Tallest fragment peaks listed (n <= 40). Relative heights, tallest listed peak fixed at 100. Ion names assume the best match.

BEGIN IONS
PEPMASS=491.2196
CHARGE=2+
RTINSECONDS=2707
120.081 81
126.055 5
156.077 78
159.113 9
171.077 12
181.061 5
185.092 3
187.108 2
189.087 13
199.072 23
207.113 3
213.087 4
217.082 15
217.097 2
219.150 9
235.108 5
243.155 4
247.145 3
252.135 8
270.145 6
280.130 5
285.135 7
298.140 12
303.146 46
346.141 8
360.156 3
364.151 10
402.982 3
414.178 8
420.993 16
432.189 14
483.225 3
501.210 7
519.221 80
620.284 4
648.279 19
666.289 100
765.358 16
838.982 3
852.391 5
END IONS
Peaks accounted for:
Imm-F 120.08
y1 156.08
int SV-CO 159.11
int SV 187.11
a2 189.09
b2-H2O 199.07
int FS-CO 207.11
b2 217.08
int FS-H2O 217.10
int VF-CO 219.15
int FS 235.11
int VF 247.15
y2-H2O 285.14
b3-H2O 298.14
y2 303.15
int FSE-H2O 346.14
int FSE 364.15
y3-H2O 414.18
y3 432.19
y4-H2O 501.21
y4 519.22
y5-H2O 648.28
y5 666.29
y6 765.36
y7 852.39
Assignment: ESVFSEFH (prob. 99%)
PTMs: none; Mass error: +0.7 ppm; Cleavages seen: 7 of 7; Protein: Dihydrofolate reductase (folA, P0ABQ4); Location: 134-141; Termini: one end was not made by the enzyme; Stretches of unproven order: none

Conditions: Source species: Escherichia coli. The study tests whether a D-arm-less suppressor tRNA (mini HisT) is accepted by the E. coli translation machinery. DHFR variants with a GTA codon at position 136 were made in a modified PURE in vitro translation system with or without mini HisT, and gel bands were analysed by peptide mass fingerprinting to see whether histidine or valine was incorporated at residue 136. Protease used: Asp-N. Mass spectrometer: Orbitrap Exploris 480.